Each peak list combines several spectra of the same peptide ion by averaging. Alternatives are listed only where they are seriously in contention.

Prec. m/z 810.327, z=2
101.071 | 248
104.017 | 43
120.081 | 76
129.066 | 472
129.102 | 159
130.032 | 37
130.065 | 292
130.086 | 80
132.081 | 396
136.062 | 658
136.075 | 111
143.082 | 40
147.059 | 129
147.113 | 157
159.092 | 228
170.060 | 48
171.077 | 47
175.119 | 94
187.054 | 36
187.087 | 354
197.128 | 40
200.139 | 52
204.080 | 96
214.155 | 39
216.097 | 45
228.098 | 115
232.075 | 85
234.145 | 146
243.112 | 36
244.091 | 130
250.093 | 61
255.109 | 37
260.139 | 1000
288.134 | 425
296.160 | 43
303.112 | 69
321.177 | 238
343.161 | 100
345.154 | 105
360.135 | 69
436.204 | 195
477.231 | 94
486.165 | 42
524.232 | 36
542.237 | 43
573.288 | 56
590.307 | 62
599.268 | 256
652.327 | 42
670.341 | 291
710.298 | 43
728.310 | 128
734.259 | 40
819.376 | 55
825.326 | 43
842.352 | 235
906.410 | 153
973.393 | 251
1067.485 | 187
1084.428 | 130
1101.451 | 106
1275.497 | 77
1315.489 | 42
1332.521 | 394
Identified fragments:
y1 +K 147.113
y2 +S 234.145
y3 +S 321.177
y4 +D 436.204
y5 +Y 599.268
y6 +E 728.310
y7 +N 842.352
y8 +M 973.393
y9 +Q 1101.451
y10 +C[Propionamide] 1275.497
y11 +G 1332.521
b2 +TW 288.134
b3 +G 345.154
y1-H2O 129.102
y1-NH3 130.086
y6-H2O 710.298
y7-NH3 825.326
y9-NH3 1084.428
y11-NH3 1315.489
a2 260.139
int. GC[Propionamide]-CO 204.080
int. NE-CO 216.097
int. GC[Propionamide] 232.075
int. NE 244.091
int. C[Propionamide]Q 303.112
int. GC[Propionamide]Q 360.135
imm. Q 101.071
imm. Y 136.075
imm. W 159.092
Possible sequences:
1) TWGC[Propionamide]QMNEYDSSK (99%)
Modified residues: propionamide on C4 | Calculated monoisotopic mass: 1618.6392 Da | Share of listed intensity explained: 55% | Protein match: tRNA-2-methylthio-N(6)-dimethylallyladenosine synthase (miaB, P0AEI1) | Organism: Escherichia coli

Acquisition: Species sampled: Escherichia coli. Spectra were acquired by HCD fragmentation.